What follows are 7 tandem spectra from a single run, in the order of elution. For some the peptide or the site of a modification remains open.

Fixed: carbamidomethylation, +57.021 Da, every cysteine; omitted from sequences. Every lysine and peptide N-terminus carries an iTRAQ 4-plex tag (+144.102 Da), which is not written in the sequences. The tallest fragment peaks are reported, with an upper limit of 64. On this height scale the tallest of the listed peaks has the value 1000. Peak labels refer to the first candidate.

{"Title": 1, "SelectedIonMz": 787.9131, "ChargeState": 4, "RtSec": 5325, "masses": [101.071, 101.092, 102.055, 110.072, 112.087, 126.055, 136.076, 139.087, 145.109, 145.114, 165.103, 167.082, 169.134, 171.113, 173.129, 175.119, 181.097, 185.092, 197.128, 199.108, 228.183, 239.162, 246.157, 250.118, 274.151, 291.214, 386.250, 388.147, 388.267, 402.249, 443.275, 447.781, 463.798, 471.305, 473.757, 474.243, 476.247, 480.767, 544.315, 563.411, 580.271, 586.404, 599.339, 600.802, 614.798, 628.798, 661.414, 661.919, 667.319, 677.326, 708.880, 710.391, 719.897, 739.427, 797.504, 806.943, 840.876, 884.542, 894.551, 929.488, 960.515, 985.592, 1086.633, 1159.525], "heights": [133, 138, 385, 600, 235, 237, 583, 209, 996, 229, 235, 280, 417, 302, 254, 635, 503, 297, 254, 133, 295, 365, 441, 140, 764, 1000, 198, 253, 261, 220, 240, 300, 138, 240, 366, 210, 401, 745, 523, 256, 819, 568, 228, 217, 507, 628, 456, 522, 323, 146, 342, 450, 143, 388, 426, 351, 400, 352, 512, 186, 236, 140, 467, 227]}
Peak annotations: 291.214 (y1), 563.411 (y2), 797.504 (y4), 884.542 (y5), 985.592 (y6), 1086.633 (y7), 708.880 (y10++), 806.943 (y12++), 274.151 (b1), 599.339 (y8-H2O++), 246.157 (a1), 471.305 (internal PTK), 102.055 (E immonium), 145.109 (cleaved tag)
Best match: EPTKPLES[Phospho]PTSPVSNETTSSFKK selected as M+1
Chance of being right: 0.35
Other contenders: EPT[Phospho]KPLESPTSPVSNETTSSFKK selected as M+1 (0.35); EPTKPLESPTS[Phospho]PVSNETTSSFKK selected as M+1 (0.15)

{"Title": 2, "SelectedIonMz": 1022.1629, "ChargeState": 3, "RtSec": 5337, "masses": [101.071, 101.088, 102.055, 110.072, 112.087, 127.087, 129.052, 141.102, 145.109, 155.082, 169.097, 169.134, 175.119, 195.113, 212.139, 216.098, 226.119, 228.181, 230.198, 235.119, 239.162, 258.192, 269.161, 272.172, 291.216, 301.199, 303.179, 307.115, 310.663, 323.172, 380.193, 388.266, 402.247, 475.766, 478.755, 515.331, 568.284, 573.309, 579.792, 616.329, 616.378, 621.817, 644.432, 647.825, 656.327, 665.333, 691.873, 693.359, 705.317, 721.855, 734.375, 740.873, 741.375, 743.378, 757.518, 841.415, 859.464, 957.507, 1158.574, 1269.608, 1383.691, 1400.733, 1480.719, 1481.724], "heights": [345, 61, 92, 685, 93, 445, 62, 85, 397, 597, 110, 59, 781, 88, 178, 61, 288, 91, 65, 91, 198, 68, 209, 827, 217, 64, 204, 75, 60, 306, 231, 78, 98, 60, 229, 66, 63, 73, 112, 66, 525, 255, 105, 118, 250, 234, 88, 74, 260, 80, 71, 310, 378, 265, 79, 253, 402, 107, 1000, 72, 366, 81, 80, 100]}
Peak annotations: 175.119 (y1), 303.179 (y2), 402.247 (y3), 515.331 (y4), 616.378 (y5), 859.464 (y7), 1158.574 (y10), 579.792 (y10++), 1383.691 (y12), 740.873 (y13++), 258.192 (b1), 573.309 (b4), 1269.608 (y11-NH3), 478.755 (b8-H3PO4++), 621.817 (b12-H3PO4++), 665.333 (b13-H3PO4++), 705.317 (b13-H2O++), 743.378 (b15-H3PO4++), 230.198 (a1), 127.087 (internal GP-CO), 155.082 (internal GP), 195.113 (internal PP), 216.098 (internal GTG), 226.119 (internal PQ), 323.172 (internal PPQ), 380.193 (internal GPPQ), 101.071 (Q immonium), 112.087 (R-NH3 immonium), 145.109 (cleaved tag), 741.375 (y13++ 13C)
Best match: ISNNARSS[Phospho]GTGASVGPPQPSDQDTLVQR selected as M+1
Chance of being right: 0.45
Other contenders: ISNNARS[Phospho]SGTGASVGPPQPSDQDTLVQR selected as M+1 (0.40); IS[Phospho]NNARSSGTGASVGPPQPSDQDTLVQR selected as M+1 (0.10)

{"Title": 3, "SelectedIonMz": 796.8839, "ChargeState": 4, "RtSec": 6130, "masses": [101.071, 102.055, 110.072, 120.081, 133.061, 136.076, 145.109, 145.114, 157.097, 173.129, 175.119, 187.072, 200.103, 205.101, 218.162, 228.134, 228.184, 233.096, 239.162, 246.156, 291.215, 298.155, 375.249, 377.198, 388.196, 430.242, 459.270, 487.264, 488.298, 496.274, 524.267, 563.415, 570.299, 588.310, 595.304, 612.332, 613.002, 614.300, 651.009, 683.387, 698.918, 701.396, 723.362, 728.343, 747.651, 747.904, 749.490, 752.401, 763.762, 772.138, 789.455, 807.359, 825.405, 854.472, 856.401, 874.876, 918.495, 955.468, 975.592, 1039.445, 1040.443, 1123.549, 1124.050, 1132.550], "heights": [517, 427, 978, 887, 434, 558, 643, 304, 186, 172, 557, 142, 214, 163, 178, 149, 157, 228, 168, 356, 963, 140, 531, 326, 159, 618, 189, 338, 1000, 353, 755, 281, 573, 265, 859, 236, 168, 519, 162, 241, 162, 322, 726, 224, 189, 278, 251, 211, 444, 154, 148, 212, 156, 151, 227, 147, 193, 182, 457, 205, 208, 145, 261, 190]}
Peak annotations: 291.215 (y1), 563.415 (y2), 749.490 (y3), 375.249 (y3++), 975.592 (y5), 488.298 (y5++), 789.455 (y9++), 918.495 (y11++), 651.009 (y12+++), 246.156 (b1), 377.198 (b2), 524.267 (b3), 595.304 (b4), 723.362 (b5), 1040.443 (b15++), 1132.550 (y15-H3PO4++), 218.162 (a1), 496.274 (a3), 772.138 (precursor-H3PO4++++), 200.103 (internal AQ), 228.134 (internal QV), 101.071 (Q immonium), 102.055 (E immonium), 120.081 (F immonium), 145.109 (cleaved tag)
Best match: TMFAQVES[Phospho]DDEESKNEPEWKK selected as M+1
Chance of being right: 0.98
Other contenders: -

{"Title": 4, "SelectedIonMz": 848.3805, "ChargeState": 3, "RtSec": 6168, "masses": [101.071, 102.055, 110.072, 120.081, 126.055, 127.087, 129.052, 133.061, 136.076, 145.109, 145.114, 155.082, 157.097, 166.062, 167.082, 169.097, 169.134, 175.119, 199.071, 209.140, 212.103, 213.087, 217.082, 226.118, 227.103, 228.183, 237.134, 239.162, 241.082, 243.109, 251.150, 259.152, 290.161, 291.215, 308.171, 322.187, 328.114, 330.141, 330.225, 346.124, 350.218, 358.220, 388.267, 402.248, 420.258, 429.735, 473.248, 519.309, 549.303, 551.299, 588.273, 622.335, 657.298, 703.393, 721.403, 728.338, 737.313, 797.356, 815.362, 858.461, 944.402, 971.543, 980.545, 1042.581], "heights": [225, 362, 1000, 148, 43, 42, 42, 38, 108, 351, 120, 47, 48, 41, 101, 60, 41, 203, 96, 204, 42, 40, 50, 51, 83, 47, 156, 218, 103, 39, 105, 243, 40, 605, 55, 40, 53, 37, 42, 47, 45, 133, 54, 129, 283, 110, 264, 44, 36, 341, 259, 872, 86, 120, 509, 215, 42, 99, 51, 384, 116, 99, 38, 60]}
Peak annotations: 291.215 (y1), 420.258 (y2), 551.299 (y3), 622.335 (y4), 721.403 (y5), 858.461 (y6), 429.735 (y6++), 971.543 (y7), 1042.581 (y8), 259.152 (b1), 358.220 (b2), 473.248 (b3), 588.273 (b4), 402.248 (y2-H2O), 703.393 (y5-H2O), 657.298 (b5-H3PO4), 728.338 (b6-H3PO4), 815.362 (b7-H3PO4), 944.402 (b8-H3PO4), 330.225 (a2), 199.071 (internal SE-H2O), 209.140 (internal HV-CO), 217.082 (internal SE), 237.134 (internal HV), 243.109 (internal NQ), 251.150 (internal LH), 308.171 (internal HVA), 322.187 (internal ALH), 328.114 (internal SEE-H2O), 330.141 (internal SNQ), 346.124 (internal SEE), 350.218 (internal LHV), 101.071 (Q immonium), 102.055 (E immonium), 110.072 (H immonium), 145.109 (cleaved tag)
Best match: NVDDS[Phospho]ASEESNQALHVAMEK selected as M+1
Chance of being right: 0.75
Other contenders: NVDDS[Phospho]ASEESN[Deamidated]QALHVAMEK (0.10); NVDDSAS[Phospho]EESNQALHVAMEK selected as M+1 (0.05)

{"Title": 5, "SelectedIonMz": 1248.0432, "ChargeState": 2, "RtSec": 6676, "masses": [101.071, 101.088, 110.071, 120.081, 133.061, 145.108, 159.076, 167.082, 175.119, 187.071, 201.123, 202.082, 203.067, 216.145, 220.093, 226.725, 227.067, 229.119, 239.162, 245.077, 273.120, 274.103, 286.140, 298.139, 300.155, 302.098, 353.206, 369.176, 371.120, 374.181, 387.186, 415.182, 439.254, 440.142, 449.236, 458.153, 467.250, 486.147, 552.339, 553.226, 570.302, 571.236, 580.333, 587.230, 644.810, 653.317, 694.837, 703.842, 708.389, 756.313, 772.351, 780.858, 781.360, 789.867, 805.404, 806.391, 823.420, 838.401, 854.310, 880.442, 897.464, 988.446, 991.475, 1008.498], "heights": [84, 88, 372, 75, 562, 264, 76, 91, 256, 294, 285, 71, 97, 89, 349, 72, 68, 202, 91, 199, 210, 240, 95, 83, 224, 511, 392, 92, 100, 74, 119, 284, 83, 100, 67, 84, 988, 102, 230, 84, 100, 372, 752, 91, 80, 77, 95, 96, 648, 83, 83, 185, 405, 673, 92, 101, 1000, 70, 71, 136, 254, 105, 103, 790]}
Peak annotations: 133.061 (y1), 220.093 (y2), 216.145 (b1), 353.206 (b2), 467.250 (b3), 580.333 (b4), 708.389 (b5), 823.420 (b6), 880.442 (b7), 1008.498 (b8), 202.082 (y2-H2O), 203.067 (y2-NH3), 273.120 (y3-H2O), 274.103 (y3-NH3), 387.186 (y4-NH3), 449.236 (b3-H2O), 805.404 (b6-H2O), 806.391 (b6-NH3), 991.475 (b8-NH3), 653.317 (b11-H3PO4++), 703.842 (b12-H3PO4++), 789.867 (b14-H3PO4++), 439.254 (a3), 552.339 (a4), 159.076 (internal TG), 187.071 (internal GE), 201.123 (internal DL-CO), 227.067 (internal ED-H2O), 229.119 (internal DL), 245.077 (internal ED), 286.140 (internal GDL), 300.155 (internal LGE), 302.098 (internal GED), 415.182 (internal DLGE), 101.071 (Q immonium), 110.071 (H immonium), 145.108 (cleaved tag)
Best match: AHNLQDGQLS[Phospho]DTGDLGEDIASN selected as M+1
Chance of being right: 0.85
Other contenders: AHNLQDGQLSDT[Phospho]GDLGEDIASN selected as M+1 (0.15)

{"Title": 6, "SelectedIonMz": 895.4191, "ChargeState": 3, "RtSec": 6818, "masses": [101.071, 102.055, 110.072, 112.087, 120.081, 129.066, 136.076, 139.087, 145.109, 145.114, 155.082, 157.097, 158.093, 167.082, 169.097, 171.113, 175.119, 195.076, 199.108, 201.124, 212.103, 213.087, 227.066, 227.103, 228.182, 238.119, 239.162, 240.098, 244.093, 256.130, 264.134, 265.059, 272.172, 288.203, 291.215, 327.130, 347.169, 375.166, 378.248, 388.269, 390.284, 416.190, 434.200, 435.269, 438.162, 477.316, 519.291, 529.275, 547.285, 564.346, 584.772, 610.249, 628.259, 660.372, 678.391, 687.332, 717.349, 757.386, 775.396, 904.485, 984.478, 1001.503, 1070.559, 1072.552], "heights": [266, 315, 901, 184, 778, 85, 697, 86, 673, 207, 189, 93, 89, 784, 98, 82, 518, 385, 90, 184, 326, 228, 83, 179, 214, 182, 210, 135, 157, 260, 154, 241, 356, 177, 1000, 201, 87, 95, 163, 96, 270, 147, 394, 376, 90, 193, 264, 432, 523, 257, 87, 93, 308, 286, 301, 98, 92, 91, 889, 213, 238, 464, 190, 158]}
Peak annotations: 291.215 (y1), 390.284 (y2), 477.316 (y3), 239.162 (y3++), 564.346 (y4), 678.391 (y5), 904.485 (y7), 584.772 (y9++), 347.169 (b2), 434.200 (b3), 547.285 (b4), 660.372 (b5), 775.396 (b6), 1070.559 (y9-H3PO4), 416.190 (b3-H2O), 529.275 (b4-H2O), 757.386 (b6-H2O), 519.291 (a4), 238.119 (internal PGT-H2O), 256.130 (internal PGT), 628.259 (internal PGTEQD), 101.071 (Q immonium), 102.055 (E immonium), 145.109 (cleaved tag)
Best match: DSSIIDPGTEQDLPS[Phospho]PENSSVK selected as M+1
Chance of being right: 0.65
Other contenders: DSSIIDPGTEQ[Deamidated]DLPS[Phospho]PENSSVK (0.25); DSSIIDPGT[Phospho]EQDLPSPENSSVK selected as M+1 (0.05)

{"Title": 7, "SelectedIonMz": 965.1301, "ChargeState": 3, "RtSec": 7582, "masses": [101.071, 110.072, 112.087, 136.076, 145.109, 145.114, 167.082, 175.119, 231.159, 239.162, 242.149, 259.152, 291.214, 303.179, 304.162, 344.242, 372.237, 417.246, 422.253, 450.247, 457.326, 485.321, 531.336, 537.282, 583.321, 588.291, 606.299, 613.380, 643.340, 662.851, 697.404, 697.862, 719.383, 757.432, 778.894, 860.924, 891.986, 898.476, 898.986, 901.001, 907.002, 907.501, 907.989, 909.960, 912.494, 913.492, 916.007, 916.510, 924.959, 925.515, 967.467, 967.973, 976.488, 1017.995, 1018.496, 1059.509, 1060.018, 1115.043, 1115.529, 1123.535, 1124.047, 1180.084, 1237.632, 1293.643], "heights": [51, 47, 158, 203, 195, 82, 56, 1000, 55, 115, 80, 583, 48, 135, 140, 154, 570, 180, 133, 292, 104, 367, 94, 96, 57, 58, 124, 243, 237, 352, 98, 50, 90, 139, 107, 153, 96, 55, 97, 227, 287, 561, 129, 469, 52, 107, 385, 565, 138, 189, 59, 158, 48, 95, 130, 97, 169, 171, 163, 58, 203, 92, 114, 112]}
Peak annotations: 175.119 (y1), 304.162 (y2), 417.246 (y3), 643.340 (y5), 913.492 (y7), 662.851 (y11++), 259.152 (b1), 372.237 (b2), 485.321 (b3), 613.380 (b4), 976.488 (b7), 778.894 (y13-H3PO4++), 909.960 (y15-H3PO4++), 967.467 (y16-H3PO4++), 1017.995 (y17-H3PO4++), 912.494 (b7-CH4SO), 231.159 (a1), 344.242 (a2), 457.326 (a3), 242.149 (internal LQ), 101.071 (Q immonium), 112.087 (R-NH3 immonium), 136.076 (Y immonium), 145.109 (cleaved tag), 967.973 (y16-H3PO4++ 13C), 1018.496 (y17-H3PO4++ 13C)
Best match: NLLQM[Oxidation]TDVYYS[Phospho]PTNVRNPELER selected as M+1
Chance of being right: 0.98
Other contenders: -

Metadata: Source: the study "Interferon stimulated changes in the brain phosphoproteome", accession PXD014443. The sample was obtained from Mus musculus. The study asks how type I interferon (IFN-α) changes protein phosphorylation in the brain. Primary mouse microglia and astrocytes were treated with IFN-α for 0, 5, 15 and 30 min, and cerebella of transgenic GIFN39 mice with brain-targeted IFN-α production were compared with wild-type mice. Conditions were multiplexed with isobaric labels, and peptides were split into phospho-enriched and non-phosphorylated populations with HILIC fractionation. Recorded for this sample: material: primary astrocytes; extract: singly phosphorylated peptides; fraction: 2. The enzyme used for digestion was trypsin. Instrument of acquisition: Q Exactive.